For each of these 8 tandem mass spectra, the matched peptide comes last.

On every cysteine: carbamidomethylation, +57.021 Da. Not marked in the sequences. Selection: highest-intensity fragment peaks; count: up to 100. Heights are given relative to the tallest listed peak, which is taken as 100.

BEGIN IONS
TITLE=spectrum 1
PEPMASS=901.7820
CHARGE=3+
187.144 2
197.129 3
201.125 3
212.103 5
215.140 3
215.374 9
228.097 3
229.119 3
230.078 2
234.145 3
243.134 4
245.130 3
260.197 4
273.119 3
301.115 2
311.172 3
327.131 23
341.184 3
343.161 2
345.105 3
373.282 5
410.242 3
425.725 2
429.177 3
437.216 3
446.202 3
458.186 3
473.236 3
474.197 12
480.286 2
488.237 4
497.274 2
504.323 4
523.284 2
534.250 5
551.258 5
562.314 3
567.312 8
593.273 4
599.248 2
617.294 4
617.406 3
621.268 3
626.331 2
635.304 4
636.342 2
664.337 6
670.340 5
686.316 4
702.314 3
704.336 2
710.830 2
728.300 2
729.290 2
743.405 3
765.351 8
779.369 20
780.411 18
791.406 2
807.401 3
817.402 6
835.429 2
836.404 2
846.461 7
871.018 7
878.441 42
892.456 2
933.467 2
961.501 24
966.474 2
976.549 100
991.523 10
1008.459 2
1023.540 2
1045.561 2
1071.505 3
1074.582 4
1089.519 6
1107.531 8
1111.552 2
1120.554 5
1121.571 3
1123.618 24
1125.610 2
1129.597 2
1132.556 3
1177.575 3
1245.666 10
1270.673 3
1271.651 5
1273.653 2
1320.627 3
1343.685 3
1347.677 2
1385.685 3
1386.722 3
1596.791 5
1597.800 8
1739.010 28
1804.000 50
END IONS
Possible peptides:
1. TGSLEFSISGQPNDFFPVNVSFVSK: confident, 99%
Mass error: +0.5 ppm; Matched intensity: 42%
Assignments: y2+ +SK 234.15; y4+ +FV 480.29; y5+ +S 567.31; y7+ +NV 780.41; y9+ +PV 976.55; y10+ +F 1123.62; y10++ 562.31; y11+ +F 1270.67; y12+ +D 1385.69; y14+ +PN 1596.79; y18++ 991.52; b5+ 488.24; b6+ +F 635.30; b8+ +SI 835.43; b11+ +SGQ 1107.53; b3-H2O+ 228.10; b4-H2O+ 341.18; b6-H2O+ 617.29; b7-H2O+ 704.34; b8-H2O+ 817.40; b11-H2O+ 1089.52; internal SGQ 273.12; internal PVN 311.17; internal PND 327.13; internal PVNV 410.24; internal PNDF 474.20; internal PVNVS 497.27; internal PNDFF 621.27; y14+ M+1 1597.80

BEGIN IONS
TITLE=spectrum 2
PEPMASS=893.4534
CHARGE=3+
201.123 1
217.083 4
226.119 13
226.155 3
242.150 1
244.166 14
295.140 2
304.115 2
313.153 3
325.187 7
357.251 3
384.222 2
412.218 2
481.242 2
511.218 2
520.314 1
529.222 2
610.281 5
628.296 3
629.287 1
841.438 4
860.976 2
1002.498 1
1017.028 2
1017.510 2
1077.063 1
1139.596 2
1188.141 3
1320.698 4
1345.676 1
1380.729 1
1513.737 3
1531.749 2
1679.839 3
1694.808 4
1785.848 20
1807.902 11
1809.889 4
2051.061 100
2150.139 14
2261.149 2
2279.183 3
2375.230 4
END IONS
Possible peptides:
1. TDSPQVPLTRPGETQTYTWYLPK: probable, 90%
Mass error: -0.2 ppm; Matched intensity: 72%
Assignments: y2+ +PK 244.17; y3+ +L 357.25; y4+ +Y 520.31; y17+ 2051.06; y18+ +V 2150.14; y19++ +Q 1139.60; y20+ +P 2375.23; b2+ +TD 217.08; b3+ +S 304.12; b5+ +PQ 529.22; b6+ +V 628.30; y2-H2O+ 226.16; y17-H2O++ 1017.03; y19-NH3+ 2261.15; b5-H2O+ 511.22; b6-H2O+ 610.28; internal PQ 226.12; internal SPQ-H2O 295.14; internal SPQ 313.15; internal PQV 325.19; internal SPQV 412.22

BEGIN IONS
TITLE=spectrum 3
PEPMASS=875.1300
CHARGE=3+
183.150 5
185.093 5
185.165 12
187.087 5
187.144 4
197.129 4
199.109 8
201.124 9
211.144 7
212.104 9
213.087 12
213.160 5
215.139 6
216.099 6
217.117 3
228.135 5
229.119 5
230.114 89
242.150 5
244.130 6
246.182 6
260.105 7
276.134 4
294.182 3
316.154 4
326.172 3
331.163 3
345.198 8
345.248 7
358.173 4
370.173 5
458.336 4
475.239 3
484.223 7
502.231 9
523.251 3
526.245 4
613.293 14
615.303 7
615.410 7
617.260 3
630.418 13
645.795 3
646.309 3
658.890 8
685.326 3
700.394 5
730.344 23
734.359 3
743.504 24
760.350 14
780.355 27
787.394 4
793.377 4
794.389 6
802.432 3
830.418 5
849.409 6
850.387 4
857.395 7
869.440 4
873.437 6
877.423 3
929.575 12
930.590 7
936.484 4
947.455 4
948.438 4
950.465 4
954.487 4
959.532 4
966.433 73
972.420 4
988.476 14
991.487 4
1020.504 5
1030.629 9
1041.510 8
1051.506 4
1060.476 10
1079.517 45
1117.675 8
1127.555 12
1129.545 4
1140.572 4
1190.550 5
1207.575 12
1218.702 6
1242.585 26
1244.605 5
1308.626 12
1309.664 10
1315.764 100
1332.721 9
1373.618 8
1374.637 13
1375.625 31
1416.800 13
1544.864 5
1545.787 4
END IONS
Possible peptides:
1. KTDGSYGAWIQTPTSTWLTALVVK: confident, 99%
Mass error: -0.5 ppm; Matched intensity: 54%
Assignments: y2+ +VK 246.18; y3+ +V 345.25; y4+ +L 458.34; y6+ +TA 630.42; y7+ +L 743.50; y8+ +W 929.58; y9+ +T 1030.63; y10+ +S 1117.68; y11+ +T 1218.70; y12+ +P 1315.76; y13+ +T 1416.80; y14+ +Q 1544.86; b8+ 780.36; b9+ +W 966.43; b10+ +I 1079.52; b11+ +Q 1207.58; b12+ +T 1308.63; y13-NH3++ 700.39; b11-NH3+ 1190.55; b12-NH3++ 646.31; b18-H2O++ 988.48; internal LV-CO 185.17; internal LT-CO 187.14; internal LT-H2O 197.13; internal TP 199.11; internal QT-H2O 212.10; internal LV 213.16; internal LT 215.14; internal QT 230.11; internal IQ 242.15

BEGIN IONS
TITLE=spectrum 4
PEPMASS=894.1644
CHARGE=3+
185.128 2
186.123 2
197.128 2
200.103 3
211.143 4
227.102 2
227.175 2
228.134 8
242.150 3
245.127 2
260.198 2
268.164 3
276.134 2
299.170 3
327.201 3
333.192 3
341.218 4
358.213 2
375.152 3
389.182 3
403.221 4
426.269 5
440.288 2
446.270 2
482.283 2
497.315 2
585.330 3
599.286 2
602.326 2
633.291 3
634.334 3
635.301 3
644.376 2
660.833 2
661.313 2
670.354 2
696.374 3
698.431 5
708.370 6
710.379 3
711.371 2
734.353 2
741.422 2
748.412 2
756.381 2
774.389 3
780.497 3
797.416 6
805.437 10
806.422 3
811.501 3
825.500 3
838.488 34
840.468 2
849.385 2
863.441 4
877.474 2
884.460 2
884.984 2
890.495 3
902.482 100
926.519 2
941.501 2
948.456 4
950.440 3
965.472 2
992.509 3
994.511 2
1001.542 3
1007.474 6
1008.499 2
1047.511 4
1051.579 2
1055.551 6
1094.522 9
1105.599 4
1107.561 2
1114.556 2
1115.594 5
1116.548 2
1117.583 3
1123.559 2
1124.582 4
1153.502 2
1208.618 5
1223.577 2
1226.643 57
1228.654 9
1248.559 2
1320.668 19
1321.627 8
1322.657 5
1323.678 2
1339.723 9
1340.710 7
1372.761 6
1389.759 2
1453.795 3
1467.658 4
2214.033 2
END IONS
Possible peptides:
1. LPFINILDENGLLINVPPPFLGM[Oxidation]K: confident, 99%
Mass error: +0.1 ppm; Matched intensity: 49%
Assignments: y6+ 708.37; y7+ +P 805.44; y7++ 403.22; y8+ +P 902.48; y9+ +V 1001.54; y10+ +N 1115.59; y11+ +I 1228.65; y20++ 1105.60; b2+ +LP 211.14; b3+ +F 358.21; b5+ +IN 585.33; b6+ +I 698.43; b7+ +L 811.50; b8+ +D 926.52; b11+ +ENG 1226.64; b12+ +L 1339.72; y6-CH4SO+ 644.38; b11-H2O+ 1208.62; internal VP 197.13; internal IL 227.18; internal IN 228.13; internal PF 245.13; internal INV 327.20; internal INI 341.22; internal LINV 440.29

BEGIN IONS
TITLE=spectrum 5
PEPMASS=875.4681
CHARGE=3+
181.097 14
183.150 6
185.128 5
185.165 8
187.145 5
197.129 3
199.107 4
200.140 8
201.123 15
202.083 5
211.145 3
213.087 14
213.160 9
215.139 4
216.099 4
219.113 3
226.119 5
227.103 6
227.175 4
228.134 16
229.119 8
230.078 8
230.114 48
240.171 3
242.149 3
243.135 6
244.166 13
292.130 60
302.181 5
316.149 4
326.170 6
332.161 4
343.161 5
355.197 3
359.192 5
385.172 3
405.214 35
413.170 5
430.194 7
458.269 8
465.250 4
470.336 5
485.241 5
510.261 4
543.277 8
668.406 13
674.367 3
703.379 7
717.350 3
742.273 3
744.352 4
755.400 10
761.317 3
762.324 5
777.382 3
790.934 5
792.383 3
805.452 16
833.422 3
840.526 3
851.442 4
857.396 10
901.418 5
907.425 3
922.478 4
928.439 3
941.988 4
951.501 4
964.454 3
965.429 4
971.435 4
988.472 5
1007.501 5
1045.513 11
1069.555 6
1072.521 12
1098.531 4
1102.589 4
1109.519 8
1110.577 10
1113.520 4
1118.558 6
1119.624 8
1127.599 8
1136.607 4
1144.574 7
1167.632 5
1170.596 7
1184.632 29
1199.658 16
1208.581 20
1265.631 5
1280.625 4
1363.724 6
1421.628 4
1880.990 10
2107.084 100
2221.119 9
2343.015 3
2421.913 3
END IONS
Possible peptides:
1. YQILPESETSLMLSLNHPLPSVR: probable, 90%
Mass error: +5.5 ppm; Matched intensity: 33%
Assignments: y4+ 458.27; y6+ +PL 668.41; y7+ +H 805.45; y10+ +SLN 1119.62; y12+ +ML 1363.72; y17+ 1880.99; y19+ +PE 2107.08; y20++ +L 1110.58; b2+ +YQ 292.13; b3+ +I 405.21; y10-NH3+ 1102.59; y19-NH3++ 1045.51; internal SLM 332.16

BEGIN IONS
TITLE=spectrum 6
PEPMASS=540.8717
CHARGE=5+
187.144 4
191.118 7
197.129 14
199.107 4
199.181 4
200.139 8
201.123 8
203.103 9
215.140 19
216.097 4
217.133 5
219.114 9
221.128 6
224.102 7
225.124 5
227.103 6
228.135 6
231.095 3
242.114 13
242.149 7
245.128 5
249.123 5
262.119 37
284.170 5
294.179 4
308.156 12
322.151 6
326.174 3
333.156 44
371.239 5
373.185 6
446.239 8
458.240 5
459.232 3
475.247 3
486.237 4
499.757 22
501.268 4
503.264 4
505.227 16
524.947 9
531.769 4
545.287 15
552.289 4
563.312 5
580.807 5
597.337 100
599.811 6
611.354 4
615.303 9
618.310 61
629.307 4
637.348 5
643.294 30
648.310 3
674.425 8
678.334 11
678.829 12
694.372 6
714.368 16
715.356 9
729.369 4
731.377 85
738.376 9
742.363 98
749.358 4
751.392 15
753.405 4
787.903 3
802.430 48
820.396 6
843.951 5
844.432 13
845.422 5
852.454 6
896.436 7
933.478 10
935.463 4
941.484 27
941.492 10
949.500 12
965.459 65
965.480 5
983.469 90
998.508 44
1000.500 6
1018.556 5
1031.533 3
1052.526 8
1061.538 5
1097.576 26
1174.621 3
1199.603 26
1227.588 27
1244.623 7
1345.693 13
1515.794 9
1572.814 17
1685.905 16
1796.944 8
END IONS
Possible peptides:
1. YRGEHVPGSPFQFTVGPLGEGGFHK: confident, 99%
Mass error: -0.9 ppm; Matched intensity: 44%
Assignments: y2+ +HK 284.17; y5+ +GGF 545.29; y8+ +LGE 844.43; y9+ +P 941.48; y10+ +G 998.51; y10++ 499.76; y11+ +V 1097.58; y12++ +T 599.81; y13+ +F 1345.69; b5+ 643.29; b5++ 322.15; b6+ +V 742.36; b8+ +PG 896.44; b9+ +S 983.47; b11+ +PF 1227.59; b12++ +Q 678.33; b9-H2O+ 965.46; a5+ 615.30; a6+ 714.37; a11+ 1199.60; internal PGS-H2O 224.10; internal PGS 242.11; internal GGF 262.12; internal PFQ 373.19; internal PGSPF 486.24; b12++ M+1 678.83

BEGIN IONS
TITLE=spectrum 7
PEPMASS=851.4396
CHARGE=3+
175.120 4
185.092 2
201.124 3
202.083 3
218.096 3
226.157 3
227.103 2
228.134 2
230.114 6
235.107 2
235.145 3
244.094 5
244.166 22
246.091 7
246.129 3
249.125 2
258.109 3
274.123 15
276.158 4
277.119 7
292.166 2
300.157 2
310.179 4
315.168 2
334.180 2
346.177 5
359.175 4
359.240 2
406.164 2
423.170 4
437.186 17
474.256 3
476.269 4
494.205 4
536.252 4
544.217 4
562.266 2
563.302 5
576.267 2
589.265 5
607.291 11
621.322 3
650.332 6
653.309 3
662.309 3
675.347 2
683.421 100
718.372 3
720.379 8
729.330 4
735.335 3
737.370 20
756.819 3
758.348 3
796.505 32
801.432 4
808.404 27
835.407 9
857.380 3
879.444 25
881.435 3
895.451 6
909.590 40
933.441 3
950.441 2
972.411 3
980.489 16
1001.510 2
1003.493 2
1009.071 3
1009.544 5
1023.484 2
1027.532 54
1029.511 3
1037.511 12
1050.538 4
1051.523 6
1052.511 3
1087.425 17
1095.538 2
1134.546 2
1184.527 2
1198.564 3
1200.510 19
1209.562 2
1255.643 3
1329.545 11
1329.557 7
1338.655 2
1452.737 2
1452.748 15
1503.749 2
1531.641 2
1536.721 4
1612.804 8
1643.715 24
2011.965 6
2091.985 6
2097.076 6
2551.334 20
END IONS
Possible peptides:
1. REANEEQDDIESNLLLPAGVALR: confident, 99%
Mass error: +3.6 ppm; Matched intensity: 34%
Assignments: y1+ +R 175.12; y3+ +AL 359.24; y7+ 683.42; y8+ +L 796.51; y9+ +L 909.59; b6+ 729.33; b7+ +Q 857.38; b8+ +D 972.41; b9+ +D 1087.43; b9++ 544.22; b10+ +I 1200.51; b11+ +E 1329.56; b14+ +SNL 1643.72; b13-H2O++ 756.82; internal AGV 228.13; internal SNL 315.17

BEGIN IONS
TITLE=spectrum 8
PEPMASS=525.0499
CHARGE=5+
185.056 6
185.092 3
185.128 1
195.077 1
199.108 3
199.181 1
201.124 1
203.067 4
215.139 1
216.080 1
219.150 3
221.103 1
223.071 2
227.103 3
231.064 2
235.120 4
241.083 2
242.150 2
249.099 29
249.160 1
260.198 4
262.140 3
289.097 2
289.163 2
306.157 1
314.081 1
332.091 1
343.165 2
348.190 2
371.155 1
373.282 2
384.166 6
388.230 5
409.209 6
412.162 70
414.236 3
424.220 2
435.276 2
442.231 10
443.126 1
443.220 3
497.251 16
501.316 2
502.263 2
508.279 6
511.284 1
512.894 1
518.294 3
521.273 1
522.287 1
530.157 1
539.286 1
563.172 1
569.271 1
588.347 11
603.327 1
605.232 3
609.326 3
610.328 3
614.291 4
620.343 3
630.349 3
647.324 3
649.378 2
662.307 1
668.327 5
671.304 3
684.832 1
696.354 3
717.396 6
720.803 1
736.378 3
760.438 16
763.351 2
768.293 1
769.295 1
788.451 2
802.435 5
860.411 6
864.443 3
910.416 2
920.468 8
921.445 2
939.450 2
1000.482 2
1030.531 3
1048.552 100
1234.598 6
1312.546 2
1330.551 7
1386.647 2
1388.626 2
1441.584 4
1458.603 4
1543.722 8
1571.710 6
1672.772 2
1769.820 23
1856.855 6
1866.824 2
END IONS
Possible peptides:
1. SPTGVPEPSPEGGRHEFPCHGYVK: probable, 90%
Mass error: +0.1 ppm; Matched intensity: 14%
Assignments: y5+ 603.33; y6+ +C 763.35; y7+ +P 860.41; y13+ 1543.72; y14+ +E 1672.77; y15+ +P 1769.82; y16+ +S 1856.86; b2+ +SP 185.09; b4+ +TG 343.17; b5+ +V 442.23; b6+ +P 539.29; b7+ +E 668.33; b5-H2O+ 424.22; b6-H2O+ 521.27; a5+ 414.24

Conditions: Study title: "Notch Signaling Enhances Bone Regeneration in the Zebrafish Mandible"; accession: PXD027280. The sample is from Danio rerio. Proteolysis was carried out with trypsin. The measurements were made on Q Exactive HF. Fragments with a clear isotope pattern were recalculated as singly charged ions.